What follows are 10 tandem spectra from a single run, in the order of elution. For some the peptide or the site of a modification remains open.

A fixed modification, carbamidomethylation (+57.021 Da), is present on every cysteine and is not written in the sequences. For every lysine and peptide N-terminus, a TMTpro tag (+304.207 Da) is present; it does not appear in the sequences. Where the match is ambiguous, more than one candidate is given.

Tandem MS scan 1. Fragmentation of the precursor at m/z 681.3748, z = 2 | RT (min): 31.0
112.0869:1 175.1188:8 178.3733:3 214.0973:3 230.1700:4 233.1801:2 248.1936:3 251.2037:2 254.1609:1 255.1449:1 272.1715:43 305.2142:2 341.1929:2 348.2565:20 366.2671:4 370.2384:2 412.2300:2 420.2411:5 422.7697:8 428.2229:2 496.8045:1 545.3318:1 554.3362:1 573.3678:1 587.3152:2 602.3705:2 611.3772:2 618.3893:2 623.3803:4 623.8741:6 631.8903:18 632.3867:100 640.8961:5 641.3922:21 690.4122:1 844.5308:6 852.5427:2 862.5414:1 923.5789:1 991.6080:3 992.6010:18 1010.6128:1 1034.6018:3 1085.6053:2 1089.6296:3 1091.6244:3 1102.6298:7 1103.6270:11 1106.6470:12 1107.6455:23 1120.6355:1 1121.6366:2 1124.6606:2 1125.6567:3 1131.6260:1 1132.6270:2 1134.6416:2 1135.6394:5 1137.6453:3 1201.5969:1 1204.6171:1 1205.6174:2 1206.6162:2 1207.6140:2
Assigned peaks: none made
First choice: unidentified

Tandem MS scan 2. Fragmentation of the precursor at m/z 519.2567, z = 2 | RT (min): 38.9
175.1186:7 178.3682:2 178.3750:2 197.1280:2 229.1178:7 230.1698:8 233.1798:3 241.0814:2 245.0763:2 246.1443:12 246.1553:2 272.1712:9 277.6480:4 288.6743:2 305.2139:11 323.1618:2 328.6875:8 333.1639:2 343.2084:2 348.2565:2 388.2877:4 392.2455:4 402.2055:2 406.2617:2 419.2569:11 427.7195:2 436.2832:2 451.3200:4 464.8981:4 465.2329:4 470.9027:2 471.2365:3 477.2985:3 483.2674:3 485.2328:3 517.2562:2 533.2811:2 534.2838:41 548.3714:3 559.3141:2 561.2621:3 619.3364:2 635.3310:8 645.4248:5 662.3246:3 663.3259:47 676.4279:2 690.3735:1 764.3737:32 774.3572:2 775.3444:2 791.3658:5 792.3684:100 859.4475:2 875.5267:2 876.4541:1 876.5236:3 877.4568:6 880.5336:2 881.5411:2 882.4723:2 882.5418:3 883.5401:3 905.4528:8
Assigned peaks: none made
First choice: no confident match

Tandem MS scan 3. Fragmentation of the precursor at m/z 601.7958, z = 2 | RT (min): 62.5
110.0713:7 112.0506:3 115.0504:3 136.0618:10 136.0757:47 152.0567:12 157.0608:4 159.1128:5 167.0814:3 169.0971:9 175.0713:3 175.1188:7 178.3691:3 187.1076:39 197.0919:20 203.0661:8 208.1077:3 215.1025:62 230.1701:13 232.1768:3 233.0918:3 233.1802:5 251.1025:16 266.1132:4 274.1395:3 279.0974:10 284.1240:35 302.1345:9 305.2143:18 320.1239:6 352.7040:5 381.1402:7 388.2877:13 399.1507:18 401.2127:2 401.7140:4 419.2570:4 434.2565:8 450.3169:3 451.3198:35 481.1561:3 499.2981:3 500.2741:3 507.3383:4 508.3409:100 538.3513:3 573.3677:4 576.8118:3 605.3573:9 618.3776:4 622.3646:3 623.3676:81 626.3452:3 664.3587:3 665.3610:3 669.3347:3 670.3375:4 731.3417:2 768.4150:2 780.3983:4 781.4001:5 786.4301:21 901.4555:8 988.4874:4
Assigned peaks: none made
First choice: no peptide assigned

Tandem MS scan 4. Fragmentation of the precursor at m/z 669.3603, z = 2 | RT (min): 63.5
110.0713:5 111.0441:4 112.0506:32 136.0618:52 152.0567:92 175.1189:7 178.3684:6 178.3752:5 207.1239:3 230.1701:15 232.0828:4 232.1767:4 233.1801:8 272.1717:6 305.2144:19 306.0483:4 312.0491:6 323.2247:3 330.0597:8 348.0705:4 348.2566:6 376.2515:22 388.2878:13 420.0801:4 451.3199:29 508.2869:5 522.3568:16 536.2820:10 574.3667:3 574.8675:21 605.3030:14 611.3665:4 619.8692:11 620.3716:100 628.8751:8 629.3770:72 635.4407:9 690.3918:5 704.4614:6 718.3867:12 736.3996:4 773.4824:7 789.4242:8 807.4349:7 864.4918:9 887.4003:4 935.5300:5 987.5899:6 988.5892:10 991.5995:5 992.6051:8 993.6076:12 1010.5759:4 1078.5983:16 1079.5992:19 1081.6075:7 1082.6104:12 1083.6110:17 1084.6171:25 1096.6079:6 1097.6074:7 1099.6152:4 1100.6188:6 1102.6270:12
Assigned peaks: none made
First choice: not identified

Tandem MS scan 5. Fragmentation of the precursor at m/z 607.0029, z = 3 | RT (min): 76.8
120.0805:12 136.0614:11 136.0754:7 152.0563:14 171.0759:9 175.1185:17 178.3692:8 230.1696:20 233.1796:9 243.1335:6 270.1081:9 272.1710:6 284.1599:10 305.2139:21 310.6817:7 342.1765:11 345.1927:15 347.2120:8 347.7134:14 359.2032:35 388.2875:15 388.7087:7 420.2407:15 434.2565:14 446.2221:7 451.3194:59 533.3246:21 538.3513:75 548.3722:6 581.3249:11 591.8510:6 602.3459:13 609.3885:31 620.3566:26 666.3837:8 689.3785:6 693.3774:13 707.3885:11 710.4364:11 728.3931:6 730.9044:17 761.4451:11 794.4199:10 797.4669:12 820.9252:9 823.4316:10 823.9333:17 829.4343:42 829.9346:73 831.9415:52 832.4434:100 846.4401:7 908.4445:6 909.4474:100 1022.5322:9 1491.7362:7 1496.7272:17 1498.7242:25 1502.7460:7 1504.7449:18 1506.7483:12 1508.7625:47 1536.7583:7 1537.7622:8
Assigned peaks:
305.2139 whole tag
347.2120 y(4)-NH3++
420.2407 b(1)+
451.3194 y(1)+
533.3246 b(2)+
538.3513 y(2)+
602.3459 b(3)-H2O+
609.3885 y(3)+
620.3566 b(3)+
689.3785 b(4)-H2O+
707.3885 b(4)+
710.4364 y(4)+
794.4199 b(5)+
797.4669 y(5)+
909.4474 b(6)+
1022.5322 b(7)+
First choice: DLSSSDLSTASK
Reliability: almost certain, 99%
Not ruled out: n/a

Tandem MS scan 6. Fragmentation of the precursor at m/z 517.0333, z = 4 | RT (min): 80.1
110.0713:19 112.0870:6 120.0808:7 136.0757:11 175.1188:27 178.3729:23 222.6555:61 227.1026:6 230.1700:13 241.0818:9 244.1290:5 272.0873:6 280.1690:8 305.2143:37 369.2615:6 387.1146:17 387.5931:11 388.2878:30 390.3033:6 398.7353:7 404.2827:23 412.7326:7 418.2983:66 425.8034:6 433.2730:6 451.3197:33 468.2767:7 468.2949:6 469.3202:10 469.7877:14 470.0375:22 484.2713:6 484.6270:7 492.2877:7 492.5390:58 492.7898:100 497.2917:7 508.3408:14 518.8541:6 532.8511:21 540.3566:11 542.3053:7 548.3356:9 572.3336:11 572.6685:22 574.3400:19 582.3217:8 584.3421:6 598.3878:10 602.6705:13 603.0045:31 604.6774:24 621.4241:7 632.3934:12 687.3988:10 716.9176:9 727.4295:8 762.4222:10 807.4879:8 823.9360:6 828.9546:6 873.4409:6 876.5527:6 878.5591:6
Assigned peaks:
112.0870 R-NH3 immonium
175.1188 y(1)+
222.6555 y(3)++
280.1690 y(4)++
305.2143 whole tag
369.2615 b(1)++
425.8034 b(2)++
469.3202 b(3)++
492.5390 prec-H3PO4++++
492.7898 prec-H3PO4++++ iso1
542.3053 y(4)-NH3+
762.4222 b(8)-H3PO4++
First choice: KLSCS[Phospho]LEDLRR
Reliability: about even, 55%
Not ruled out: KLS[Phospho]CSLEDLRR (less likely, 10%)
The site of the modification is ambiguous.

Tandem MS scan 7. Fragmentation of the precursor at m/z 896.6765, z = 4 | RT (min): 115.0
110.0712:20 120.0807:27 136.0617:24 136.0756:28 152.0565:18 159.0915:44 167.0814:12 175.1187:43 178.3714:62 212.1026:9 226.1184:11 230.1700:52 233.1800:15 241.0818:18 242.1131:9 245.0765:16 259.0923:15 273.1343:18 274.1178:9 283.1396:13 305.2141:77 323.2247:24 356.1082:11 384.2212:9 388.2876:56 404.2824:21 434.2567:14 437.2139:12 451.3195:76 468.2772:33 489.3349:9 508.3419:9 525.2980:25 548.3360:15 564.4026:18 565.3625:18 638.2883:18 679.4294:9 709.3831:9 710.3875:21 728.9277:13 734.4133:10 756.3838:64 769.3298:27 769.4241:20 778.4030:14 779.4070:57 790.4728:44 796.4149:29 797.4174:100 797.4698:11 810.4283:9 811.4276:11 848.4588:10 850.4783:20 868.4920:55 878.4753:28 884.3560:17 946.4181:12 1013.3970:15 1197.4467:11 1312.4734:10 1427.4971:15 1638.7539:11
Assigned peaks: none made
First choice: unknown

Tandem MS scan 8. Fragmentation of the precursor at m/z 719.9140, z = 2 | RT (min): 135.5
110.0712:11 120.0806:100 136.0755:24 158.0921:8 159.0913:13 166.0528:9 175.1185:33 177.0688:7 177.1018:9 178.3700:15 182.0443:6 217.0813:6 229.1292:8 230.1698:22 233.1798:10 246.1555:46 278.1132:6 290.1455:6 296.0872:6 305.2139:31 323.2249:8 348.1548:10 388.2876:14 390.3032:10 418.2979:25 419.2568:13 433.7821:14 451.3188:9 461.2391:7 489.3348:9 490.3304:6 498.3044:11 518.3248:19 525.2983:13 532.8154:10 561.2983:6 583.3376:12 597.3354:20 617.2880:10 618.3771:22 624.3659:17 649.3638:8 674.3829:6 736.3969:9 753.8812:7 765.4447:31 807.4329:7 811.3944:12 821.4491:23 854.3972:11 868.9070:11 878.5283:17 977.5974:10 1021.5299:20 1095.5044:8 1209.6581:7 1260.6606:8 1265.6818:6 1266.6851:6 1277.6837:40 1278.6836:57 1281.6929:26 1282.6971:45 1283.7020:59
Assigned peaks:
120.0806 F immonium
158.0921 y(1)-NH3+
175.1185 y(1)+
305.2139 whole tag
348.1548 AEF internal
390.3032 a(1)+
418.2979 b(1)+
461.2391 AEFL internal
489.3348 b(2)+
561.2983 y(5)+
618.3771 b(3)+
674.3829 y(6)+
765.4447 b(4)+
821.4491 y(7)+
878.5283 b(5)+
1021.5299 y(9)+
First choice: LAEFLGTEVR
Reliability: about even, 45%
Not ruled out: ALEFLGTEVR (less likely, 30%)
These differ by one swap of neighbours.

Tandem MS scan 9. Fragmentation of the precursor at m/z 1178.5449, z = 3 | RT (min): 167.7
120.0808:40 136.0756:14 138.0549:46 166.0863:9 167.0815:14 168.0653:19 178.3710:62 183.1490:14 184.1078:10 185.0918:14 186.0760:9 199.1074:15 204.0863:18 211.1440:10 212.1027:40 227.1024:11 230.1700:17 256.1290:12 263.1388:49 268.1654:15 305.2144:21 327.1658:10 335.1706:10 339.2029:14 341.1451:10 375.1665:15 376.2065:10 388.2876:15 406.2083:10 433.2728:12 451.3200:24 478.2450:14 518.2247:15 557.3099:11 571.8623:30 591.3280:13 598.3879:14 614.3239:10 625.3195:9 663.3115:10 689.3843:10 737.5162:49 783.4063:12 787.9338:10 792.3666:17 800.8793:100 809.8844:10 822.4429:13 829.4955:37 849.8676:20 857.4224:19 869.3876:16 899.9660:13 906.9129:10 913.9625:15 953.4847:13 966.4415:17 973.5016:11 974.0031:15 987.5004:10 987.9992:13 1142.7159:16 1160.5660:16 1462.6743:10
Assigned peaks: none made
First choice: not identified

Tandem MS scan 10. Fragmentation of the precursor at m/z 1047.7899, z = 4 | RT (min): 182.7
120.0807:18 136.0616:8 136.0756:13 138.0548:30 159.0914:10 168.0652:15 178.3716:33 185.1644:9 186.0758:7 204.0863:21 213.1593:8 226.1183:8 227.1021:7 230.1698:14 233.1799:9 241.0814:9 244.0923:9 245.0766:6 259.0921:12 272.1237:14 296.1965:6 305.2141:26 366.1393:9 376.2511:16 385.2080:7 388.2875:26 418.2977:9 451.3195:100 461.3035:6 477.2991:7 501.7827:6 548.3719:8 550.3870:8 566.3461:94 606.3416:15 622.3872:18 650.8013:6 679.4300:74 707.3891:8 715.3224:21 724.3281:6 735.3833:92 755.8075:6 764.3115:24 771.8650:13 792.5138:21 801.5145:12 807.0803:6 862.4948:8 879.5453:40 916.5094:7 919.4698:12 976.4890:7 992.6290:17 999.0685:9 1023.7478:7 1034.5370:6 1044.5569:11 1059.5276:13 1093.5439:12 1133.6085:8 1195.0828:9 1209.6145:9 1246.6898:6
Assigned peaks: none made
First choice: not identified

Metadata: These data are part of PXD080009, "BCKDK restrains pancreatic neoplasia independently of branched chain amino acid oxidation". Source species: Mus musculus. Mouse pancreas tissue from a KRAS G12D PanIN model was analysed to study the role of BCKDK and BCKDH complex loss in pancreatic neoplasia. Phosphopeptides were enriched and quantified with TMT 16-plex labelling. Recorded for this sample: material: pancreas tissue; extract: phosphopeptide enrichment (Fe-NTA). Proteins were digested with trypsin. The mass spectrometer used was Orbitrap Fusion Lumos, with HCD as the fragmentation method.